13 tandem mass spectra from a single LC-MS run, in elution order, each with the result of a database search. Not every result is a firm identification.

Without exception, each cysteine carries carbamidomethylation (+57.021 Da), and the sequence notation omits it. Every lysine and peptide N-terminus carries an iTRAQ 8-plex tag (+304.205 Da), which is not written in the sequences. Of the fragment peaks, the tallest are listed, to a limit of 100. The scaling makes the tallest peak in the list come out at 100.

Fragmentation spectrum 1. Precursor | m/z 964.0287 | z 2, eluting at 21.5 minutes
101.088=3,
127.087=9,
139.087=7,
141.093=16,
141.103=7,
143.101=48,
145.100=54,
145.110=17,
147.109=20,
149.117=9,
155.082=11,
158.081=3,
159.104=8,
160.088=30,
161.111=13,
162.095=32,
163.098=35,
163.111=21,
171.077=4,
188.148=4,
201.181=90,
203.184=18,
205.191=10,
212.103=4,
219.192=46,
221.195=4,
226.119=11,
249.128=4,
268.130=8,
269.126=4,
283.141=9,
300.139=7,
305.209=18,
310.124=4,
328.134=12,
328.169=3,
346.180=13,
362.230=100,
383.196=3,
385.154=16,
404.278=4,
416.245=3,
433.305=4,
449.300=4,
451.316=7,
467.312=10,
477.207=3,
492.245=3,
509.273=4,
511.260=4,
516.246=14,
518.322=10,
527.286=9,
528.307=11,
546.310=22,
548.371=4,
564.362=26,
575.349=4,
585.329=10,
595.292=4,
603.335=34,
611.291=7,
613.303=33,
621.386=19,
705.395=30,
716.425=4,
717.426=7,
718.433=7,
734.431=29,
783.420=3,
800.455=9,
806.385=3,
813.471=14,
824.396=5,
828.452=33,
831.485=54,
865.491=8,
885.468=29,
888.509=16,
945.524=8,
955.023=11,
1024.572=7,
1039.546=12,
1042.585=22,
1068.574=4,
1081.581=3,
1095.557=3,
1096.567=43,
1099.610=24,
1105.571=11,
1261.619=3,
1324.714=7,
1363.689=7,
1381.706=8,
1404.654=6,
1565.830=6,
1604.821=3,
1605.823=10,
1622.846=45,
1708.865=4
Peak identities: 212.103 internal GPG, 268.130 internal GPP[Oxidation], 269.126 internal GPGG, 283.141 internal GPQ, 362.230 b1, 433.305 y1-18, 451.316 y1, 518.322 a3, 528.307 b3-18, 546.310 b3, 564.362 y2, 585.329 b4-18, 603.335 b4, 621.386 y3, 716.425 y4-18, 734.431 y4, 783.420 y14^2, 800.455 a6, 828.452 b6, 831.485 y5, 885.468 b7, 888.509 y6, 945.524 y7, 955.023 precursor-18^2, 1039.546 b9, 1042.585 y8, 1068.574 a10, 1096.567 b10, 1099.610 y9, 1324.714 y11, 1363.689 b13, 1565.830 y14
Plausible peptides:
* GPSGPQGPGGPP[Oxidation]GP[Oxidation]K: fair, 75%

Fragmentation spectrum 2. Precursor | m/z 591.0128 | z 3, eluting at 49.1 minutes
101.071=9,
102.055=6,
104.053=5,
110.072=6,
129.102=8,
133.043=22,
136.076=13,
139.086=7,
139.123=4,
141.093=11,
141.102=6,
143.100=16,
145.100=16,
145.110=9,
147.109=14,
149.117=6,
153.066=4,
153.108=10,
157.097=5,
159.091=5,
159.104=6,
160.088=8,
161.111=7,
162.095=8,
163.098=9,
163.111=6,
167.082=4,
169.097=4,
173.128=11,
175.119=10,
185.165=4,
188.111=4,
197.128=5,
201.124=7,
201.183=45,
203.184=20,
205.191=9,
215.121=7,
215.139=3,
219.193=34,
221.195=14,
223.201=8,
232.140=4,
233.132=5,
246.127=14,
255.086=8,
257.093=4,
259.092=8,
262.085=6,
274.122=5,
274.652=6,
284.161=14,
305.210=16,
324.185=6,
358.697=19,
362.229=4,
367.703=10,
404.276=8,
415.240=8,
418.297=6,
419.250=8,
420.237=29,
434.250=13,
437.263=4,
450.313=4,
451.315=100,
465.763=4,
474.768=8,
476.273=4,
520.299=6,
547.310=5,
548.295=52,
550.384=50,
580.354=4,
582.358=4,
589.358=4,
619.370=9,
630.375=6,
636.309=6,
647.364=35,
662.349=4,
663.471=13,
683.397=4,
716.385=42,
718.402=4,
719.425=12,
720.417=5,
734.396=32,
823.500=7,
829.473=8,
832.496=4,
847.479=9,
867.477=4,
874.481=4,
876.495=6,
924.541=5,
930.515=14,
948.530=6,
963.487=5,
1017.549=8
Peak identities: 101.071 Q immonium, 133.043 C(cam) immonium, 305.210 tag ion, 420.237 b1, 451.315 y1, 520.299 a2, 548.295 b2, 550.384 y2, 619.370 a3, 647.364 b3, 663.471 y3, 716.385 b4-18, 734.396 b4, 823.500 y4, 829.473 b5-18, 847.479 b5, 924.541 y5, 930.515 b6-18, 948.530 b6
Plausible peptides:
* N[Deamidated]QVSLTCLVK: good, 90%
* NQ[Deamidated]VSLTCLVK: speculative, 10%
Theoretical neutral mass: 1770.0171 Da
Error: -0.3 ppm

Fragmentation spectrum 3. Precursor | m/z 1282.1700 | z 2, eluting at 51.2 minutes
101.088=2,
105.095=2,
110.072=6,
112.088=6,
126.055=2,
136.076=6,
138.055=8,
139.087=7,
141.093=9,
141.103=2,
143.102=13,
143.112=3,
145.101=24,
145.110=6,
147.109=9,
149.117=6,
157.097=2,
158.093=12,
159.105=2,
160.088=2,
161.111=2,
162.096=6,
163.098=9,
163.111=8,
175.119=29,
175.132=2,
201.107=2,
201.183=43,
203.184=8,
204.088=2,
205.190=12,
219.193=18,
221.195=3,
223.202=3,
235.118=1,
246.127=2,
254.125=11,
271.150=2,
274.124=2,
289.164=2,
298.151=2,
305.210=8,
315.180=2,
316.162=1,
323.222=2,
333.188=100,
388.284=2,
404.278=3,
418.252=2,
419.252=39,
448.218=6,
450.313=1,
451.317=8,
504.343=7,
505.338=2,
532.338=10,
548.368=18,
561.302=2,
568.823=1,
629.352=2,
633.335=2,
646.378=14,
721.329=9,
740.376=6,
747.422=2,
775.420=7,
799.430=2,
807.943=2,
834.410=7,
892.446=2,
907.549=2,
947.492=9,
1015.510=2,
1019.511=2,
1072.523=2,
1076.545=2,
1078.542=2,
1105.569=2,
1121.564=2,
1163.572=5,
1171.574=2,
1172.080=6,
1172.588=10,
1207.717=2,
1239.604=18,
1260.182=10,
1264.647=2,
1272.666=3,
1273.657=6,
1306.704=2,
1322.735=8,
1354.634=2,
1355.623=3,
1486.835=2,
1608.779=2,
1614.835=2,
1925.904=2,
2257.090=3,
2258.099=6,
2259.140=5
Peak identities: 112.088 R-17 immonium, 136.076 Y immonium, 158.093 y1-17, 175.119 y1, 246.127 internal LC-28, 274.124 internal LC, 305.210 tag ion, 315.180 y3-18, 316.162 y3-17, 333.188 y3, 419.252 b1, 448.218 y4, 504.343 a2, 532.338 b2, 561.302 y5, 629.352 b3-17, 646.378 b3, 721.329 y6, 775.420 b4, 799.430 b8-17^2, 807.943 b8^2, 834.410 y7, 947.492 y8, 1015.510 y14^2, 1076.545 y9, 1207.717 b5, 1239.604 y10, 1272.666 precursor-17^2, 1322.735 b6, 1354.634 y11, 1614.835 b8
Plausible peptides:
* NLNEKDYELLCLDGTR at M+2: firm, 99%
Theoretical neutral mass: 2560.3417 Da

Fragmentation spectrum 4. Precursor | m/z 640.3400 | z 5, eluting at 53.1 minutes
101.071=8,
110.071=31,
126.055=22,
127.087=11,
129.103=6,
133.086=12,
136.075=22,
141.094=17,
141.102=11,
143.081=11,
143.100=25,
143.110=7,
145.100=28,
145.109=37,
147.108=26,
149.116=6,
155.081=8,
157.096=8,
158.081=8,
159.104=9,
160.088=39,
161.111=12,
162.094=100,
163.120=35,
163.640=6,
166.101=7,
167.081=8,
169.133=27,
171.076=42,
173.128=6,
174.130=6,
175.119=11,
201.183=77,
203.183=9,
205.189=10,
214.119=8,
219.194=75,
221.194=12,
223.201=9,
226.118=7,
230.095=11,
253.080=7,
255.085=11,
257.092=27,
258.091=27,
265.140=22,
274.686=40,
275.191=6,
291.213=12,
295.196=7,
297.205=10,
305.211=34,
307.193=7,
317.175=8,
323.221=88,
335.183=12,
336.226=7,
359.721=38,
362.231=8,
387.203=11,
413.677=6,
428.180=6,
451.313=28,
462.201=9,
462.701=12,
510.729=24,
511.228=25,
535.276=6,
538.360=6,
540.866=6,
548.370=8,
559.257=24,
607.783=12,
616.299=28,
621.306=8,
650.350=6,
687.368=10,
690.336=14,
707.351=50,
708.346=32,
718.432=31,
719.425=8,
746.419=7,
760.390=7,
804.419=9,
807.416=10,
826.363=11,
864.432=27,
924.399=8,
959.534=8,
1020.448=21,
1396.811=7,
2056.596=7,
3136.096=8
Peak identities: 274.686 y2^2, 305.211 tag ion, 359.721 y4^2, 362.231 b1, 451.313 y1, 548.370 y2, 621.306 b4, 687.368 y11^2, 690.336 b5-18, 707.351 y12-17^2, 708.346 b5, 718.432 y4, 807.416 b6, 864.432 b7, 959.534 y7
Plausible peptides:
* GSDGSVGPVGPAGPIGSAGPP[Oxidation]GFP[Oxidation]GAP[Oxidation]GPK: speculative, 35%

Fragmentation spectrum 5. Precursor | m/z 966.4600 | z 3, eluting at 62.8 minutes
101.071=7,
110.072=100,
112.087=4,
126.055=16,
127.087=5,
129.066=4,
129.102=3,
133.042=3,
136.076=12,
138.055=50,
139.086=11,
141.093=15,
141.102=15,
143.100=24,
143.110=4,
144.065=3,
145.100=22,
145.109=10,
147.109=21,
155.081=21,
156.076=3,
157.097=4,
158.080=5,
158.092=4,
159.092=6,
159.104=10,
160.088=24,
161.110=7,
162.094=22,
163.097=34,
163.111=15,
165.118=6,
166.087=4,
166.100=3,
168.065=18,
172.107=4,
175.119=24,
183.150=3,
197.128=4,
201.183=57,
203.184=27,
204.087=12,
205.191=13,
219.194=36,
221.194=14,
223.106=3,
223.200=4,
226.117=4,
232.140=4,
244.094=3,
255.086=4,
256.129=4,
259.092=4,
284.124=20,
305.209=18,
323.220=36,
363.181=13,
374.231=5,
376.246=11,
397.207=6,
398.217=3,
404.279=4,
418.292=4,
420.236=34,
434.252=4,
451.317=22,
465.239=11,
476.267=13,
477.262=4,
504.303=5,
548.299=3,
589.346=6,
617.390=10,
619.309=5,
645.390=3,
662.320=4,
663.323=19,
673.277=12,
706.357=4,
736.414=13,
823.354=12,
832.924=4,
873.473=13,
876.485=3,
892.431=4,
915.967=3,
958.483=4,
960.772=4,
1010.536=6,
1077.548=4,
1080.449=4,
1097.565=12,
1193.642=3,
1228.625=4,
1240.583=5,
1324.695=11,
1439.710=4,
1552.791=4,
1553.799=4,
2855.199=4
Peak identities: 101.071 Q immonium, 110.072 H immonium, 112.087 R-17 immonium, 133.042 C(cam) immonium, 158.092 y1-17, 175.119 y1, 232.140 y2, 244.094 internal GAD, 363.181 y3, 398.217 internal HFL, 420.236 b1, 476.267 y4, 477.262 b2, 548.299 b3, 589.346 y5, 663.323 b4, 673.277 b9^2, 736.414 y6, 823.354 b5, 873.473 y7, 960.772 precursor-17^3, 1010.536 y8, 1080.449 b7, 1097.565 y9, 1193.642 y10-17, 1324.695 y11, 1439.710 y12, 1552.791 y13, 1553.799 y13+i
Plausible peptides:
* N[Deamidated]GADCPCHQLDNLSHHFLIMGR: firm, 99%
Theoretical neutral mass: 2896.3474 Da
Error: +3.7 ppm

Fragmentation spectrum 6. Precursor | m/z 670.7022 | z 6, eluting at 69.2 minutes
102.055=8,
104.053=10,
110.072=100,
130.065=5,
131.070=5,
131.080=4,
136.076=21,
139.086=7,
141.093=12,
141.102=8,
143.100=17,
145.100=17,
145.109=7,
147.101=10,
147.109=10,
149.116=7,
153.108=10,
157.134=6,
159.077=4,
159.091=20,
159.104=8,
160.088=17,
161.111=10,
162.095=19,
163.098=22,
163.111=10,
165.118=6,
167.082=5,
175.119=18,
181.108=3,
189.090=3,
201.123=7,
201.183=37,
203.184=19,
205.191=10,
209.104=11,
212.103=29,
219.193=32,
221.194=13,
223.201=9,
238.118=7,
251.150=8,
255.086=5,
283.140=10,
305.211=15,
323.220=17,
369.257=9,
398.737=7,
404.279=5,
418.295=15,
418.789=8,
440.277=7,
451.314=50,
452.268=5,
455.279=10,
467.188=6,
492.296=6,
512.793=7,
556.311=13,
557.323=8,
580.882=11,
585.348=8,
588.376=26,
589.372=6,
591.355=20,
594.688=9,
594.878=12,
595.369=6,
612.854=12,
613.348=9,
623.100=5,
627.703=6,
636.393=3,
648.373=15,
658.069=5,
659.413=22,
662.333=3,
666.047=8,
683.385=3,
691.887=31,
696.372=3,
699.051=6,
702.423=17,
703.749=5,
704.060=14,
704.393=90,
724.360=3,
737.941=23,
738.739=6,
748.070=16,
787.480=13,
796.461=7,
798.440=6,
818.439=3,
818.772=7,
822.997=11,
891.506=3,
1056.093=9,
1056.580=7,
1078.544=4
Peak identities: 104.053 M immonium, 110.072 H immonium, 131.080 internal SA-28, 159.077 internal SA, 181.108 internal AH-28, 201.123 internal LS, 209.104 internal AH, 212.103 internal PN, 251.150 internal LH, 283.140 internal PNA, 305.211 tag ion, 369.257 b1^2, 398.737 y4^2, 418.789 b2^2, 451.314 y1, 455.279 y5^2, 467.188 internal HVDD, 512.793 y6^2, 556.311 y7^2, 588.376 y2, 594.688 b12^3, 594.878 b6^2, 612.854 y8^2, 627.703 b13^3, 636.393 b7-18^2, 648.373 y9^2, 659.413 y3, 666.047 b14^3, 683.385 y10-17^2, 691.887 y10^2, 702.423 b8^2, 704.393 b15^3, 737.941 b9^2, 748.070 b16^3, 787.480 b10^2, 796.461 y4, 818.439 b18^3, 818.772 b18^3+i, 822.997 b11^2, 891.506 b12^2, 1056.093 b15^2
Plausible peptides:
* KVAD[Dehydrated]ALTNAVAHVDDMPNALSALSDLHAHK: fair, 80%

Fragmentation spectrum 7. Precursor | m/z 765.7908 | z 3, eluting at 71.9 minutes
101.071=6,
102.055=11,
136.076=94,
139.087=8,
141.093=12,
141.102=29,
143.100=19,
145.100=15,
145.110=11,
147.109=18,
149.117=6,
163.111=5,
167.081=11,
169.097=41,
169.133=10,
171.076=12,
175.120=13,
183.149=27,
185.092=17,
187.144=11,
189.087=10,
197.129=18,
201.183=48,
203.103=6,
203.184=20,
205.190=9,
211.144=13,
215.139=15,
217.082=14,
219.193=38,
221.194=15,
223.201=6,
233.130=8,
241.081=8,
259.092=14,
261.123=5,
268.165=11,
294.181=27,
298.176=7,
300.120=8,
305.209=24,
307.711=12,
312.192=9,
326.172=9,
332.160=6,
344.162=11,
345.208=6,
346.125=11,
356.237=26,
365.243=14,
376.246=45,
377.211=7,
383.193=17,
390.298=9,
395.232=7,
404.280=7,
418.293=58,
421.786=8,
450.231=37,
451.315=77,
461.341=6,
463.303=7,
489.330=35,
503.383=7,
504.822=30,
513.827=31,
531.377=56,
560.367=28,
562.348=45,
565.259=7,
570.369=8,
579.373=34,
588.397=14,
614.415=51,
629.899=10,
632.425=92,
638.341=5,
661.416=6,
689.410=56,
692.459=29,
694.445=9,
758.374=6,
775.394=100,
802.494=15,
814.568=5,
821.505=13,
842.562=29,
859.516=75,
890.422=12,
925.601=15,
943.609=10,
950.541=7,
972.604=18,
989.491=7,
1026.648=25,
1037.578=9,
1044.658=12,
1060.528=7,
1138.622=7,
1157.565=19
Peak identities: 101.071 Q immonium, 102.055 E immonium, 294.181 internal LTP-18, 305.209 tag ion, 312.192 internal LTP, 346.125 internal SEQ[Deamidated], 390.298 a1, 418.293 b1, 451.315 y1, 503.383 a2, 531.377 b2, 562.348 y2-17, 579.373 y2, 614.415 b3-18, 632.425 b3, 692.459 y3, 814.568 a5, 821.505 y4, 842.562 b5, 925.601 b6-18, 943.609 b6, 950.541 y5, 1026.648 b7-18, 1037.578 y6, 1044.658 b7, 1138.622 y7
Plausible peptides:
* LLTPITTLTSEQ[Deamidated]IQK: firm, 99%
Theoretical neutral mass: 2294.3558 Da
Error: -2.3 ppm

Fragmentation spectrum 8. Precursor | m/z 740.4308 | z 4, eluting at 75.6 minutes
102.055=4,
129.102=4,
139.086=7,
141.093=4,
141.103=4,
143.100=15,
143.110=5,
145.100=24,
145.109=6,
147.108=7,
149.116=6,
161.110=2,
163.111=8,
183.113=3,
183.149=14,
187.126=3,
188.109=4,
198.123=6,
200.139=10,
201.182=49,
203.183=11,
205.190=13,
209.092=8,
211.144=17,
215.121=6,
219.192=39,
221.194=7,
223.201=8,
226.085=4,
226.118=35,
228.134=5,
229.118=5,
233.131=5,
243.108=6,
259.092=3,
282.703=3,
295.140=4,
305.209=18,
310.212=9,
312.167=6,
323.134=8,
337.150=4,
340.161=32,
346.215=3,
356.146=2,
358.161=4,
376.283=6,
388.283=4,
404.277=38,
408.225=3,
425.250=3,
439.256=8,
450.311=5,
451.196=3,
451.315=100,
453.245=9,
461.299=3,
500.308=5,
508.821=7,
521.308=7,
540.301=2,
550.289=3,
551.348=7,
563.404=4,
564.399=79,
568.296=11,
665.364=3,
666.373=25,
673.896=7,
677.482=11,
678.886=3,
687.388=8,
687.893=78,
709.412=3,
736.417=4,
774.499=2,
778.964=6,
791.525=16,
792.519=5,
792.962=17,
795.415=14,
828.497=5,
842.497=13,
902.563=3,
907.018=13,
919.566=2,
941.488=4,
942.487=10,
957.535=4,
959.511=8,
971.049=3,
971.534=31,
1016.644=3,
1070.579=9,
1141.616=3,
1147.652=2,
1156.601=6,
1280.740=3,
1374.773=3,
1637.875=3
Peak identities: 102.055 E immonium, 183.149 internal PL-28, 198.123 internal PQ-28, 200.139 internal NL-28, 211.144 internal PL, 226.118 internal PQ, 228.134 internal NL, 229.118 internal VE, 243.108 internal QN, 259.092 internal EE, 282.703 y2^2, 305.209 tag ion, 310.212 internal PLV, 340.161 internal PQN, 356.146 internal EEP, 358.161 internal VEE, 376.283 a1, 404.277 b1, 439.256 internal PLVE, 451.315 y1, 453.245 internal PQNL, 500.308 y6-17^2, 508.821 y6^2, 551.348 b2, 564.399 y2, 568.296 internal PLVEE, 666.373 b3, 677.482 y3, 678.886 b6-18^2, 687.893 b6^2, 709.412 internal EFK, 736.417 b7^2, 774.499 y4-17, 791.525 y4, 792.962 b8^2, 795.415 b4, 842.497 b9^2, 902.563 y5-17, 907.018 b10^2, 942.487 b5, 971.534 b11^2, 1016.644 y6, 1374.773 b6
Plausible peptides:
* VFDEFKPLVEEPQNLIK at M+1: good, 90%
Theoretical neutral mass: 2956.7042 Da

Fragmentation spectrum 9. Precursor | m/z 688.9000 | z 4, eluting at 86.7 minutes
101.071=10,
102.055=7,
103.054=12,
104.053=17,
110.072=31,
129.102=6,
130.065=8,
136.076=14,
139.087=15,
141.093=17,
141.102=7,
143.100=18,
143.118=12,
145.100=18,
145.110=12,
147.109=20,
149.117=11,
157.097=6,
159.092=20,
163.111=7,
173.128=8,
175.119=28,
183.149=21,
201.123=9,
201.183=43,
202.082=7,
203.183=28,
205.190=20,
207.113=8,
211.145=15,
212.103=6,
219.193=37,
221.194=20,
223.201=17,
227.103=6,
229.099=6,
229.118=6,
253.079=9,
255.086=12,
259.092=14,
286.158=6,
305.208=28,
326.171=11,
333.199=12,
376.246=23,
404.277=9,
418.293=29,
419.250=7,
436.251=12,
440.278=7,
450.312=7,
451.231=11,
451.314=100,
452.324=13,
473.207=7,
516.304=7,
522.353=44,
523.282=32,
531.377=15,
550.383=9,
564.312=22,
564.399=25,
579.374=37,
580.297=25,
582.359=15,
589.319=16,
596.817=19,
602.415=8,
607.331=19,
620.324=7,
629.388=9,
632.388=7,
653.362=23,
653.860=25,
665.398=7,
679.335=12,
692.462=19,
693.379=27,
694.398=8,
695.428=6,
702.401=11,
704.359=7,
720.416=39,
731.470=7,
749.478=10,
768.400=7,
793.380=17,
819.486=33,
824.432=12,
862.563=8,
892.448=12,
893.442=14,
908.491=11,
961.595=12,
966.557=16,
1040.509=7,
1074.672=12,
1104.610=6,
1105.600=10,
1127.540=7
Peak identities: 101.071 Q immonium, 104.053 M immonium, 326.171 internal PID, 419.250 b1, 451.314 y1, 473.207 internal PIDM[Oxidation], 522.353 y2, 579.374 y3, 589.319 b3-18, 607.331 b3, 692.462 y4, 702.401 b4-18, 720.416 b4, 819.486 b5, 862.563 y6, 966.557 b6
Plausible peptides:
* NSTIVFPLPIDM[Oxidation]LQGIIGAK at M+1: tentative, 45%
* NSTIVFP[Oxidation]LPIDMLQGIIGAK at M+1: speculative, 20%
* NSTIVFPLP[Oxidation]IDMLQGIIGAK at M+1: speculative, 20%
* NSTIVFPLPIDM[Oxidation]LQ[Deamidated]GIIGAK: speculative, 10%

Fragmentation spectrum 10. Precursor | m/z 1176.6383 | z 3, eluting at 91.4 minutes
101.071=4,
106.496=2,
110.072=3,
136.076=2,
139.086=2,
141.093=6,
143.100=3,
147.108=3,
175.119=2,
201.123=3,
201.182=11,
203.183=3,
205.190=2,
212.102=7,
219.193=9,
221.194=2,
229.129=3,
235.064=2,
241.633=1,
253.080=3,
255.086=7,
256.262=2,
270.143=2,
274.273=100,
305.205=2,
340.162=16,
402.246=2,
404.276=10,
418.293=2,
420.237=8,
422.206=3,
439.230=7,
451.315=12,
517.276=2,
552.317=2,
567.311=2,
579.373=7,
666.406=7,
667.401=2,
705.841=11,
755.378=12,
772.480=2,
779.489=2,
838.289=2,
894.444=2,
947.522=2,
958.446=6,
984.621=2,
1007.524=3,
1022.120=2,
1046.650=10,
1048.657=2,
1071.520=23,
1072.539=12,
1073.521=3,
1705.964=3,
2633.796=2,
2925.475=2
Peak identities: 101.071 Q immonium, 451.315 y1, 579.373 y3, 666.406 y4, 779.489 y5, 894.444 b5-64, 958.446 b5, 1007.524 b6-64, 1046.650 y8, 1071.520 b6
Plausible peptides:
* FM[Oxidation]CAQLPNQVLESISIIDTPGILSGAK at M+1: good, 90%
Theoretical neutral mass: 3525.9036 Da

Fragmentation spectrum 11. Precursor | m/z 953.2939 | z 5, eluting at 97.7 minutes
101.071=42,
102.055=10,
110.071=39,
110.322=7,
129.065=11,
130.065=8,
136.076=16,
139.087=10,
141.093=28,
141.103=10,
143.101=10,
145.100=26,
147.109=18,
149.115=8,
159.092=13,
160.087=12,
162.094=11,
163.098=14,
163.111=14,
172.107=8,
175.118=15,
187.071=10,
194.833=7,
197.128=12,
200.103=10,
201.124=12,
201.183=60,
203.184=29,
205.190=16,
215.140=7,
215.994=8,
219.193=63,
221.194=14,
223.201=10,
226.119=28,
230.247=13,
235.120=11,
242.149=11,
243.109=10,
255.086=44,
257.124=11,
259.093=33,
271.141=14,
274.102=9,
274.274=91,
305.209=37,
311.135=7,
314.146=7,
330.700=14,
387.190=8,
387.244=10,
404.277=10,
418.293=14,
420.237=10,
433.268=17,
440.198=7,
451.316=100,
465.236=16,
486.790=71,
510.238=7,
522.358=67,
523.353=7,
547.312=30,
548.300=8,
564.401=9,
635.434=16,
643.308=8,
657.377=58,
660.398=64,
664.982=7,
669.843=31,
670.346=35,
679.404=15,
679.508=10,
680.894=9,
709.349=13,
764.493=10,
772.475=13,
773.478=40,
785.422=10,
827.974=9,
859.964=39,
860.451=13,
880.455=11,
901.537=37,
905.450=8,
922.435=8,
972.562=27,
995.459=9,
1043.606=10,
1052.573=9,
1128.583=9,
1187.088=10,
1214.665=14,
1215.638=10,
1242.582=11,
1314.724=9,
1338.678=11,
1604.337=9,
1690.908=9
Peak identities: 101.071 Q immonium, 102.055 E immonium, 110.071 H immonium, 200.103 internal AAG, 243.109 internal AGN, 257.124 internal GQA, 271.141 internal QAA, 274.102 internal SGE, 305.209 tag ion, 314.146 internal AAGN, 433.268 b1, 451.316 y1, 522.358 y2, 547.312 b2, 635.434 y3, 660.398 b3, 773.478 b4, 859.964 y12^2, 901.537 b5, 972.562 b6, 1043.606 b7, 1214.665 b9
Plausible peptides:
* QNLLQAAGNVGQASGELLQQIGESDTDPHFQDALM[Oxidation]QLAK at M+2: fair, 70%
* QNLLQAAGNVGQASGELLQQIGESDTDP[Oxidation]HFQDALMQLAK at M+2: speculative, 10%

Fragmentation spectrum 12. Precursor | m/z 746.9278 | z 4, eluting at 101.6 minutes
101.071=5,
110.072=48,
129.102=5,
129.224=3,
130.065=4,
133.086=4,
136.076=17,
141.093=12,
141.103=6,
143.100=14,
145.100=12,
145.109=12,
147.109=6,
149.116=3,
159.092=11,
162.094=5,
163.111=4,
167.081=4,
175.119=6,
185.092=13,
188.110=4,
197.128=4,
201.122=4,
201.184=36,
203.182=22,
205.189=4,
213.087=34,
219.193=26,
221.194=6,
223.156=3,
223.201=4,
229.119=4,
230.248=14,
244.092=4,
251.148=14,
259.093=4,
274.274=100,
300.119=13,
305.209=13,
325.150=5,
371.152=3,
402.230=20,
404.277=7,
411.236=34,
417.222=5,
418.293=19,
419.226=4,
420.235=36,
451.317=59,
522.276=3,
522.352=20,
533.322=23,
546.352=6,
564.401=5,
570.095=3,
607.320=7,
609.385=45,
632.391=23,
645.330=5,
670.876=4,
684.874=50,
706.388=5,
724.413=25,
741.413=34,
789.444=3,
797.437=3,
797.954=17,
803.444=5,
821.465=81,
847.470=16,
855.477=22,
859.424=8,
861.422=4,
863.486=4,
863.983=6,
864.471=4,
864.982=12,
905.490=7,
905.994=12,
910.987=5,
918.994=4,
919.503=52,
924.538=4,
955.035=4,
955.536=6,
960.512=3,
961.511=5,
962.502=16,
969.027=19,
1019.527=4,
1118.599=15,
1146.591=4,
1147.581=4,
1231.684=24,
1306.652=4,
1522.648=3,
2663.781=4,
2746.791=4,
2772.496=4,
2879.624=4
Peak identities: 101.071 Q immonium, 110.072 H immonium, 185.092 internal PD-28, 201.122 internal VT, 213.087 internal PD, 223.156 internal IH-28, 229.119 internal ID, 244.092 internal DQ, 251.148 internal IH, 300.119 internal PDS, 305.209 tag ion, 371.152 internal PDSA, 402.230 y5-18^2, 411.236 y5^2, 420.235 b1, 451.317 y1, 522.352 y2, 533.322 b2, 609.385 y3, 632.391 b3, 684.874 b10^2, 724.413 y4, 741.413 b11^2, 789.444 b12-17^2, 797.954 b12^2, 803.444 y5-18, 821.465 y5, 847.470 b5, 855.477 b13^2, 910.987 b14-17^2, 919.503 b14^2, 924.538 y14-18^2, 960.512 b15-17^2, 962.502 b6, 969.027 b15^2, 1019.527 b7, 1118.599 b8, 1231.684 b9
Plausible peptides:
* DIVTNN[Deamidated]GVIHLIDQVLIPDSAK at M+1: good, 90%
Theoretical neutral mass: 2982.6851 Da

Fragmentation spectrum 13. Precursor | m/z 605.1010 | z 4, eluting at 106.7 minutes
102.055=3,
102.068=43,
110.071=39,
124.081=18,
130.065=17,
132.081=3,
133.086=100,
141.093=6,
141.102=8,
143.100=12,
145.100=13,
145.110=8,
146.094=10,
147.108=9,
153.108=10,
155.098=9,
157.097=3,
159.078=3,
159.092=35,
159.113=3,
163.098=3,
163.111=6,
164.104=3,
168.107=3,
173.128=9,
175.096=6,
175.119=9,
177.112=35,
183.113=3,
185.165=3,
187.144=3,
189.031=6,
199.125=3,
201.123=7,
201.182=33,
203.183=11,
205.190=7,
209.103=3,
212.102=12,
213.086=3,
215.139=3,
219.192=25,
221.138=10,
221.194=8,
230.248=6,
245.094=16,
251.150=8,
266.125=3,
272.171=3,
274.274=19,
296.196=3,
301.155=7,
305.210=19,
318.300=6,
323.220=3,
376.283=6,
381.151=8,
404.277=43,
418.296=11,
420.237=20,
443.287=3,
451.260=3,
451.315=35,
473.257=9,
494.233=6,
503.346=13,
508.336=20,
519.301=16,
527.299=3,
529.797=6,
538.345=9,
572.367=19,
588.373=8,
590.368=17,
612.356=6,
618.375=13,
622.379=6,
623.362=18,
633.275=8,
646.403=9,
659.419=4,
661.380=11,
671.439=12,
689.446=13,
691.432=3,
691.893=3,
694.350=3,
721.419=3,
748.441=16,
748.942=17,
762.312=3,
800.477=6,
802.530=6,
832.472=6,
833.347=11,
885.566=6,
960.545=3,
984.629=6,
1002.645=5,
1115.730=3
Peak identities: 110.071 H immonium, 159.092 W immonium, 305.210 tag ion, 376.283 a1, 381.151 internal HQD, 404.277 b1, 451.260 internal TVLH, 451.315 y1, 494.233 internal LHQD, 503.346 b2, 508.336 y2, 572.367 b3-18, 623.362 y3, 671.439 b4-18, 689.446 b4, 748.441 b11^2, 748.942 b11^2+i, 802.530 b5, 832.472 b12-18^2, 885.566 b6-18, 984.629 b7-18, 1002.645 b7, 1115.730 b8
Plausible peptides:
* VVSVLTVLHQDWLN[Deamidated]GK: good, 90%
Theoretical neutral mass: 2416.3940 Da
Error: -7.9 ppm

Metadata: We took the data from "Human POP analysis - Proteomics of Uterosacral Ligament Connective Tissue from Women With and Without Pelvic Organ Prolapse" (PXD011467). Organism(s): Homo sapiens. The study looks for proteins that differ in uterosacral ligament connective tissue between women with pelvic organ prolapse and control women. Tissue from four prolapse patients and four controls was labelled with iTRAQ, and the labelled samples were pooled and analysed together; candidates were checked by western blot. Sample conditions: material: uterosacral ligament connective tissue. Proteins were cut into peptides with trypsin. Instrument of acquisition: Q Exactive.